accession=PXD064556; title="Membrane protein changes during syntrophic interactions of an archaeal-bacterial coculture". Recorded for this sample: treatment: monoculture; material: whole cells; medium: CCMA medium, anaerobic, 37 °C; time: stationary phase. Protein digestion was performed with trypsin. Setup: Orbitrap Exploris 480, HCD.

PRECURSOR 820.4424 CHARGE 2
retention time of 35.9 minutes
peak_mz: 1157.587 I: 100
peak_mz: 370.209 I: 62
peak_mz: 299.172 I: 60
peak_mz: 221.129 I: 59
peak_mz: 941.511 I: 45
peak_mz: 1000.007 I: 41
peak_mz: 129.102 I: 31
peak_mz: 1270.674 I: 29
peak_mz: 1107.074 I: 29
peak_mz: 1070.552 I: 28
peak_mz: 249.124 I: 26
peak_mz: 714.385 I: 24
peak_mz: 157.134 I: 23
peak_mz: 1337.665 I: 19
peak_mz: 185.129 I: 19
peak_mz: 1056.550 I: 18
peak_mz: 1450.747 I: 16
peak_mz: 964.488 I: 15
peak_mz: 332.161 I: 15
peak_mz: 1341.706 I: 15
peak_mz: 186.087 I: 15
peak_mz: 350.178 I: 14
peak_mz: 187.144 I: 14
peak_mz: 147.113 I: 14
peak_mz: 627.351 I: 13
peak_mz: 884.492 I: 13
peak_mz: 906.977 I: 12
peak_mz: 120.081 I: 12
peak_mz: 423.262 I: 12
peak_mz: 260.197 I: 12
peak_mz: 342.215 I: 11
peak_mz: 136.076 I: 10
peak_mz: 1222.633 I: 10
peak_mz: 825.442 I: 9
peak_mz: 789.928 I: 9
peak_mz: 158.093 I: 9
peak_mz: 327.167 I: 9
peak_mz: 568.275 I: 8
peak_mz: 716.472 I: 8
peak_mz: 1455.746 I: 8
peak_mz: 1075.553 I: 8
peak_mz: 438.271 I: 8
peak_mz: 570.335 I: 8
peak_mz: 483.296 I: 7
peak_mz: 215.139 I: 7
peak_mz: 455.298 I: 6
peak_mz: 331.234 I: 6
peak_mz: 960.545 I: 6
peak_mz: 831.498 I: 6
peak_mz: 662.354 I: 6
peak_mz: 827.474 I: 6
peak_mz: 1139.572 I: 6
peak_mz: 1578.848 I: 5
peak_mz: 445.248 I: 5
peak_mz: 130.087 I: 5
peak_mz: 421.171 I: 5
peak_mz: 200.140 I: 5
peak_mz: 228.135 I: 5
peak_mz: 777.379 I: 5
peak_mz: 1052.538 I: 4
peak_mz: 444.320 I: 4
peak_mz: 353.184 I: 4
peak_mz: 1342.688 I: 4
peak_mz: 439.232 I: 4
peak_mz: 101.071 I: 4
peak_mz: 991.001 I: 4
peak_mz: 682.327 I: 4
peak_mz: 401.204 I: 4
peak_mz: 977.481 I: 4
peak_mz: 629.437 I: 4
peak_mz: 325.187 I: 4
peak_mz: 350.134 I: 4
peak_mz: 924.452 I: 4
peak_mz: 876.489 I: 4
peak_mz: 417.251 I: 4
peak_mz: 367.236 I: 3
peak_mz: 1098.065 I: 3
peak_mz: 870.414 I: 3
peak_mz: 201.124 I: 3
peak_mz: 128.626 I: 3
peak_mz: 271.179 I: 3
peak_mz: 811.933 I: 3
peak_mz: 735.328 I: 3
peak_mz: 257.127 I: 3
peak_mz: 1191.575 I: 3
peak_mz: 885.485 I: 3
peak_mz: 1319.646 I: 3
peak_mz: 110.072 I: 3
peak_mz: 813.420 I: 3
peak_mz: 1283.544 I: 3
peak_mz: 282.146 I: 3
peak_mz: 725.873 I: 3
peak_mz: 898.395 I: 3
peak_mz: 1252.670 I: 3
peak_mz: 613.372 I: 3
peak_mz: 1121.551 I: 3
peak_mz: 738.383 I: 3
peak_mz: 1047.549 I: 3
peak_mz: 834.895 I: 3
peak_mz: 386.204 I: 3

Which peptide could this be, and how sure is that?
AINALSEGGISGFYLK 99%

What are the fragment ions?
120.081 imm F
129.102 y1-H2O
130.087 y1-NH3
136.076 imm Y
147.113 y1
157.134 a2
158.093 NA-CO internal
185.129 b2
186.087 NA internal
200.140 IN-CO internal
201.124 LS internal
228.135 IN internal
260.197 y2
271.179 a3
282.146 b3-NH3
299.172 b3
342.215 a4
353.184 b4-NH3
370.209 b4
386.204 NALS internal
401.204 ALSE internal
423.262 y3
455.298 a5
483.296 b5
627.351 y5
662.354 y13-H2O^2+
714.385 y6
738.383 b8-H2O
811.933 precursor-NH3^2+
813.420 b9
827.474 y7
884.492 y8
941.511 y9
1052.538 b12-H2O
1070.552 b12
1139.572 y11-H2O
1157.587 y11
1252.670 y12-H2O
1270.674 y12
1341.706 y13
1455.746 y14
Probably mixed in: TFTIADYAKLDFDEDSGKIALK/3 at m/z 821.09, with b2 249.124, y3 331.234, y4 444.320, y6 629.437, y7 716.472, y8 831.498, y9 960.545, y11 1222.633, y12 1337.665, y13 1450.747, y14 1578.848